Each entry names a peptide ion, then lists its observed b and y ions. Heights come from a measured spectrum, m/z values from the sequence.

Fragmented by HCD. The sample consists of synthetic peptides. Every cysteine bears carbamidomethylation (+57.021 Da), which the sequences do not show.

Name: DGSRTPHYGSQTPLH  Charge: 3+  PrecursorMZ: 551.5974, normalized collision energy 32
- 156.077   100 <y1>
- 259.122   1 <b5^2>
- 269.161   6 <y2>
- 307.648   2 <b6^2>
- 366.214   30 <y3>
- 376.178   48 <b7^2>
- 416.189   3 <b4>
- 451.722   3 <y8^2>
- 457.709   11 <b8^2>
- 467.261   7 <y4>
- 486.220   11 <b9^2>
- 517.237   9 <b5>
- 520.251   2 <y9^2>
- 529.736   7 <b10^2>
- 568.778   2 <y10^2>
- 593.765   14 <b11^2>
- 595.320   2 <y5>
- 614.289   2 <b6>
- 644.289   23 <b12^2>
- 682.352   7 <y6>
- 692.816   9 <b13^2>
- 739.373   24 <y7>
- 740.868   3 <y13^2>
- 749.358   13 <b14^2>
- 751.348   26 <b7>
- 902.437   13 <y8>
- 914.411   4 <b8>
- 971.433   2 <b9>

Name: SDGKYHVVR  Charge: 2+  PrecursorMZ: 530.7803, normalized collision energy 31
- 175.119   42 <y1>
- 203.066   8 <b2>
- 255.661   4 <y4^2>
- 260.088   4 <b3>
- 274.187   16 <y2>
- 337.193   6 <y5^2>
- 373.256   20 <y3>
- 388.183   4 <b4>
- 401.240   10 <y6^2>
- 429.751   100 <y7^2>
- 487.264   26 <y8^2>
- 510.315   61 <y4>
- 551.246   13 <b5>
- 673.378   97 <y5>
- 688.305   5 <b6>
- 787.373   6 <b7>
- 801.473   5 <y6>
- 858.494   15 <y7>
- 886.442   8 <b8>

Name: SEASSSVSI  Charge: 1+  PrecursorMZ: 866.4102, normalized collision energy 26
- 217.082   27 <b2>
- 219.134   32 <y2>
- 288.119   73 <b3>
- 318.202   10 <y3>
- 375.151   65 <b4>
- 405.234   15 <y4>
- 462.183   38 <b5>
- 492.266   25 <y5>
- 549.215   80 <b6>
- 579.298   22 <y6>
- 648.284   100 <b7>
- 650.336   20 <y7>
- 735.316   58 <b8>

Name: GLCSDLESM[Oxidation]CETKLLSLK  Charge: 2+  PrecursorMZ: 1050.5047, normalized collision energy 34
- 147.113   64 <y1>
- 171.113   21 <b2>
- 260.197   42 <y2>
- 331.143   67 <b3>
- 347.229   100 <y3>
- 418.175   12 <b4>
- 460.313   35 <y4>
- 533.202   36 <b5>
- 573.397   38 <y5>
- 646.286   18 <b6>
- 663.344   20 <y11^2>
- 701.492   32 <y6>
- 775.329   15 <b7>
- 802.540   36 <y7>
- 862.361   8 <b8>
- 885.437   9 <y15^2>
- 931.582   16 <y8>
- 965.452   15 <y16^2>
- 1091.613   41 <y9>
- 1238.648   14 <y10>
- 1325.680   39 <y11>
- 1454.723   31 <y12>
- 1567.807   9 <y13>

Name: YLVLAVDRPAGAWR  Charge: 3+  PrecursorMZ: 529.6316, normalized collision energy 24
- 277.155   28 <b2>
- 376.223   9 <b3>
- 407.228   3 <y7^2>
- 464.741   3 <y8^2>
- 489.307   1 <b4>
- 514.275   11 <y9^2>
- 549.794   38 <y10^2>
- 606.336   60 <y11^2>
- 655.870   100 <y12^2>
- 657.347   1 <y6>
- 712.412   9 <y13^2>

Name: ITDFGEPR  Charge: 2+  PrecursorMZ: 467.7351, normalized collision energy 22
- 215.139   46 <b2>
- 272.172   15 <y2>
- 330.166   10 <b3>
- 360.669   2 <y6^2>
- 401.214   3 <y3>
- 411.193   7 <y7^2>
- 458.236   26 <y4>
- 477.234   3 <b4>
- 605.304   25 <y5>
- 663.298   2 <b6>
- 720.331   100 <y6>
- 821.379   47 <y7>

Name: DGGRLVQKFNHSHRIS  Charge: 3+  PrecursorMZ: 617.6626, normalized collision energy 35
- 106.050   96 <y1>
- 110.071   45 <H immonium>
- 173.056   6 <b2>
- 219.134   4 <y2>
- 230.077   6 <b3>
- 300.167   6 <y5^2>
- 368.696   40 <y6^2>
- 375.235   17 <y3>
- 386.178   13 <b4>
- 425.718   17 <y7^2>
- 499.262   26 <b5>
- 501.280   26 <b9^2>
- 512.294   45 <y4>
- 558.301   13 <b10^2>
- 563.299   15 <y9^2>
- 598.331   34 <b6>
- 599.326   100 <y5>
- 626.831   30 <b11^2>
- 627.329   25 <y10^2>
- 670.347   8 <b12^2>
- 676.863   6 <y11^2>
- 726.389   38 <b7>
- 733.405   6 <y12^2>
- 736.385   40 <y6>
- 738.876   8 <b13^2>
- 816.927   4 <b14^2>
- 850.428   32 <y7>
- 854.484   21 <b8>
- 997.496   11 <y8>
- 1001.553   4 <b9>
- 1115.596   4 <b10>

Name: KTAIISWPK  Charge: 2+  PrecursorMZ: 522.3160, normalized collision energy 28
- 147.113   7 <y1>
- 230.150   13 <b2>
- 244.166   57 <y2>
- 301.187   4 <b3>
- 414.271   7 <b4>
- 430.245   10 <y3>
- 517.277   22 <y4>
- 527.355   8 <b5>
- 614.387   4 <b6>
- 630.361   32 <y5>
- 743.445   20 <y6>
- 800.466   21 <b7>
- 814.482   77 <y7>
- 897.519   15 <b8>
- 915.530   100 <y8>

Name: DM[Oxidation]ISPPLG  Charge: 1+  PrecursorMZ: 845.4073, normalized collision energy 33
- 189.123   1 <y2>
- 263.070   11 <b2>
- 286.176   18 <y3>
- 376.154   5 <b3>
- 383.229   100 <y4>
- 463.186   3 <b4>
- 470.261   4 <y5>

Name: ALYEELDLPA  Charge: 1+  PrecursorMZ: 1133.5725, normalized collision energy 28
- 185.128   3 <b2>
- 187.108   8 <y2>
- 300.192   4 <y3>
- 348.192   12 <b3>
- 477.234   22 <b4>
- 528.303   2 <y5>
- 606.277   45 <b5>
- 719.361   30 <b6>
- 834.388   100 <b7>
- 947.472   23 <b8>

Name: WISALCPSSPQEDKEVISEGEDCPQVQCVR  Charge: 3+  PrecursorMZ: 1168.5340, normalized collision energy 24
- 175.119   21 <y1>
- 300.171   50 <b2>
- 387.203   21 <b3>
- 434.218   21 <y3>
- 443.732   7 <y7^2>
- 458.240   36 <b4>
- 562.277   50 <y4>
- 571.324   43 <b5>
- 661.345   14 <y5>
- 731.354   50 <b6>
- 782.330   14 <y13^2>
- 838.872   7 <y14^2>
- 886.456   71 <y7>
- 914.433   14 <b16^2>
- 915.439   21 <b8>
- 970.975   7 <b17^2>
- 1002.471   14 <b9>
- 1046.487   36 <y8>
- 1079.012   7 <b19^2>
- 1161.514   36 <y9>
- 1203.039   14 <y20^2>
- 1229.558   14 <b22^2>
- 1251.565   36 <y21^2>
- 1347.578   29 <y11>
- 1387.124   100 <y24^2>
- 1467.139   50 <y25^2>
- 1471.652   7 <b13>
- 1476.621   7 <y12>
- 1523.681   14 <y26^2>
- 1563.653   36 <y13>
- 1602.716   29 <y28^2>
- 1676.737   7 <y14>

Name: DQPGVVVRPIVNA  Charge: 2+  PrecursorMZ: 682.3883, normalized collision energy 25
- 204.098   6 <y2>
- 244.093   20 <b2>
- 303.166   2 <y3>
- 398.167   3 <b4>
- 497.235   6 <b5>
- 513.303   4 <y5>
- 560.846   100 <y11^2>
- 596.304   2 <b6>
- 669.404   6 <y6>
- 768.473   11 <y7>
- 851.473   3 <b8>
- 867.541   21 <y8>
- 966.609   3 <y9>
- 1023.631   5 <y10>
- 1061.610   1 <b10>
- 1120.684   27 <y11>
- 1160.679   3 <b11>

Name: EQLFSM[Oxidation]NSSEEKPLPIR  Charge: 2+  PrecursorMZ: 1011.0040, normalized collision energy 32
- 175.119   21 <y1>
- 258.108   59 <b2>
- 371.193   39 <b3>
- 385.256   53 <y3>
- 518.261   6 <b4>
- 595.393   100 <y5>
- 723.488   31 <y6>
- 752.377   30 <y13^2>
- 825.911   35 <y14^2>
- 852.530   19 <y7>
- 882.453   34 <y15^2>
- 981.573   13 <y8>
- 1068.605   23 <y9>
- 1155.637   26 <y10>
- 1269.680   31 <y11>
- 1416.715   4 <y12>
- 1503.747   16 <y13>